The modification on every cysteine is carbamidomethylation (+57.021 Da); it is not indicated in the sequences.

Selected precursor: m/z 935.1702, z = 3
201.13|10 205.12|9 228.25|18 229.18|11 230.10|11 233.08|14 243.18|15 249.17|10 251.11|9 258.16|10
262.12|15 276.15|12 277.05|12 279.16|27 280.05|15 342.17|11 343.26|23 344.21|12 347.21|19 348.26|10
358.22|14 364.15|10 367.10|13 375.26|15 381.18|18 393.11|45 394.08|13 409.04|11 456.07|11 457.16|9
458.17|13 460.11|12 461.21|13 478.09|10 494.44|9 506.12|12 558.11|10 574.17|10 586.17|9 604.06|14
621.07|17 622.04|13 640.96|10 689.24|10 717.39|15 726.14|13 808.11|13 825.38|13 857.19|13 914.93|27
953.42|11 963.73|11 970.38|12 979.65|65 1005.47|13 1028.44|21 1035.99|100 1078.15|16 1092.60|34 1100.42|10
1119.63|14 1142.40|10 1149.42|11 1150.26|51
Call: YDNLDIIEDVYGINLRPLLNLAEK
Estimated probability: 99%
PTMs: none; Theoretical neutral mass: 2802.4804 Da; Precursor mass error: +3.0 ppm; Matched intensity: 32%; Cleavages seen: 11 of 23; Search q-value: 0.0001; Source protein: Fructose-1,6-bisphosphatase class 3 (fbp, Q45597); Location: 251-274; Species: Bacillus subtilis
Assigned peaks: 251.11 -> a2, 258.16 -> y2-H2O, 276.15 -> y2, 279.16 -> b2, 347.21 -> y3, 393.11 -> b3, 394.08 -> b3 M+1, 460.11 -> y4, 506.12 -> b4, 574.17 -> y5, 621.07 -> b5, 726.14 -> y13²⁺, 857.19 -> y15²⁺, 1035.99 -> y18²⁺, 1092.60 -> y19²⁺

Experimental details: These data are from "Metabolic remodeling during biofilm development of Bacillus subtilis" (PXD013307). Species sampled: Bacillus subtilis subsp. subtilis NCIB 3610 = ATCC 6051 = DSM 10. The sample: strain: NCIB 3610; material: pellicle biofilm cells; time: 32 h. The proteins had been digested by trypsin. The method of fragmentation was HCD. Fragment tolerance: 0.5 m/z.